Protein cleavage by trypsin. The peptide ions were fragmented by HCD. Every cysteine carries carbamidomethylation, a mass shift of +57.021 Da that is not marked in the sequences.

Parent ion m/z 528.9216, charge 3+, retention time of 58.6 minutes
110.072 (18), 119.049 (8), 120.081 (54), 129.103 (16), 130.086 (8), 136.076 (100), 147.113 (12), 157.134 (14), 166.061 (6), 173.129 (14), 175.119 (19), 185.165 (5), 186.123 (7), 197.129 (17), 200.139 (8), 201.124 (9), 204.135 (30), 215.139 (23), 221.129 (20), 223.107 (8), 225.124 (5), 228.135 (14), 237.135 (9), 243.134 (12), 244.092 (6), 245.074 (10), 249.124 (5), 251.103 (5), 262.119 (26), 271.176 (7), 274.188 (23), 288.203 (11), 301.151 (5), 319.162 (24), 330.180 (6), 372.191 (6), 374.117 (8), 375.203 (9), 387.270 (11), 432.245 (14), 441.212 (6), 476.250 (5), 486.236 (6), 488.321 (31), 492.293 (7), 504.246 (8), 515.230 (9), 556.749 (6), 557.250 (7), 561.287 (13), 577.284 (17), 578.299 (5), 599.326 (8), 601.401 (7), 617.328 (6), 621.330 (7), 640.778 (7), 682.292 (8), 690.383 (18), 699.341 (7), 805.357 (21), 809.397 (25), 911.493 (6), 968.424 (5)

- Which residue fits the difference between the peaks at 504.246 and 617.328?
  That is a gap of 113.082, so it matches leucine or isoleucine (L/I) (residue mass 113.084).

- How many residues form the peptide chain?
  Residues: 13.

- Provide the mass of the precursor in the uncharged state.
  1583.743 Da. Working: subtract the proton mass 1.00728 from the m/z, then multiply by 3.

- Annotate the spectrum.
  imm(F): 120.081
y1-H2O: 129.103
y1-NH3: 130.086
imm(Y): 136.076
y1: 147.113
y2-H2O: 186.123
internal-NL-CO: 200.139
y2: 204.135
a2: 215.139
b2-H2O: 225.124
internal-NL: 228.135
b2: 243.134
internal-DE: 245.074
internal-FN: 262.119
y3-H2O: 301.151
y3: 319.162
b3-H2O: 372.191
internal-DEE: 374.117
internal-IFN: 375.203
y4: 432.245
a4: 476.250
b4-H2O: 486.236
b4: 504.246
y5: 561.287
b5: 617.328
y7: 805.357
y8: 968.424

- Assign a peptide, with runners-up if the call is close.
  EIFNLYDEELDGK
Reliability: near certain
Alternative assignments: n/a

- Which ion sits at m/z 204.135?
  Peak m/z 204.135 -> y2: the last 2 residues (GK), charge 1+.

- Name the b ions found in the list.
  b2, b4 and b5.